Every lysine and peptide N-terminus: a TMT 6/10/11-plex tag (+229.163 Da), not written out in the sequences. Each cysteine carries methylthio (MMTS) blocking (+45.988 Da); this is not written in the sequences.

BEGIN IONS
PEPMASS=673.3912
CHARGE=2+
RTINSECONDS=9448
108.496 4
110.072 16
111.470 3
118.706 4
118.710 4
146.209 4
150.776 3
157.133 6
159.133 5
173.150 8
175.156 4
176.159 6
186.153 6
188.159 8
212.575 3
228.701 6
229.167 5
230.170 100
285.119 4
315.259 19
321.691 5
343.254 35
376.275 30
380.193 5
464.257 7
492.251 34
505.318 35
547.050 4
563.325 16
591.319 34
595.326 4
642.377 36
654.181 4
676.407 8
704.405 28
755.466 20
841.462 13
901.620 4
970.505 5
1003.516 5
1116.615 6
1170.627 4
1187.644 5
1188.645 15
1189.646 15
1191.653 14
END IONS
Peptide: LCVLHEK, 99%
Modified residues: only the fixed ones
Calculated mass: 1344.7663 Da
Explained intensity: 72%
Bond coverage: 6 of 6
Neutral mass: 1344.768 Da
Peak annotations:
imm(H): 110.07
cleaved tag: 230.17
a1: 315.26
b1: 343.25
y1: 376.28
internal LHE: 380.19
a2: 464.26
b2: 492.25
y2: 505.32
a3: 563.33
b3: 591.32
y3: 642.38
a4: 676.41
b4: 704.41
y4: 755.47
b5: 841.46
b6: 970.51

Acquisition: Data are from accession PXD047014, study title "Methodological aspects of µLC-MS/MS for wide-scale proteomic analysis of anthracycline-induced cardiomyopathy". Sampled organism(s): Oryctolagus cuniculus. The sample: strain: New Zealand White; material: left ventricular myocardium; tmt channels: daunorubicin-treated and saline control, 3 animals each. For digestion, trypsin was used. Mass spectrometer Q Exactive, fragmentation HCD.